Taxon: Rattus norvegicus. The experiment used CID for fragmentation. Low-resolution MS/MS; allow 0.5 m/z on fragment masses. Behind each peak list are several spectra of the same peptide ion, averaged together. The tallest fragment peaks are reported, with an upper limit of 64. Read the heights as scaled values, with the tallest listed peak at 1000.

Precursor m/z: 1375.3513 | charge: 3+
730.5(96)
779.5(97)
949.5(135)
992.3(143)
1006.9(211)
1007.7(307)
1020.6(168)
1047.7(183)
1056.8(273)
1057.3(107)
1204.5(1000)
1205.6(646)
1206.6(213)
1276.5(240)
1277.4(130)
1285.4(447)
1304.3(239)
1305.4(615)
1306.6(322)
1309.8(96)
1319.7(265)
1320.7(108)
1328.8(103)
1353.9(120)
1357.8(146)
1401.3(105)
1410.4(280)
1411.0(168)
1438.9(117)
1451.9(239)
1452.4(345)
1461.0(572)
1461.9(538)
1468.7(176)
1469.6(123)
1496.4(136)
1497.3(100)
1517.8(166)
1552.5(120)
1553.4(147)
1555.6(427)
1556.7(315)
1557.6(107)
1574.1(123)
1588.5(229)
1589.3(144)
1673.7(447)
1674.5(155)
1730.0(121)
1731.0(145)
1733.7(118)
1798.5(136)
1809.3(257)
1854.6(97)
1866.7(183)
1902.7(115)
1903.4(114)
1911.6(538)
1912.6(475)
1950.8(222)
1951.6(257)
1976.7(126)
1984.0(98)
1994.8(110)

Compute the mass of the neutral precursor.
That works out to 4123.032 Da: (m/z − 1.00728) × 3.

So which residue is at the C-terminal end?
Arginine, R.

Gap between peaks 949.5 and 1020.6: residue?
The difference is 71.1, which corresponds to alanine (A), residue mass 71.0.

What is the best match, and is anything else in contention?
HSGLLSALGLALADVVHEAQEPC[Carbamidomethyl]SLSYTPETFAQLDQR [99%]

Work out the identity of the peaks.
1204.5 y10+
1205.6 y10+ isotope
1305.4 y11+
1461.0 b28++ or y25++
1911.6 b36++
1285.4 b25++
1673.7 y30++
1555.6 y13+
1306.6 y11+ isotope
1556.7 y13+ isotope
1410.4 b27++
1056.8 b21++
1319.7 b14+
1809.3 y33++
1304.3 y22++
1588.5 y28++
1950.8 y36++
1468.7 y12+
1020.6 b11+
1517.8 b16+
1496.4 y26++
949.5 b10+
1469.6 y12+ isotope
1574.1 b30++
1730.0 y31++
1353.9 y23++
1552.5 y27++
1733.7 b33++
1994.8 y17-H2O+
1320.7 b14+ isotope
1401.3 b27-H2O++
1328.8 b26++
779.5 b8+
730.5 y6+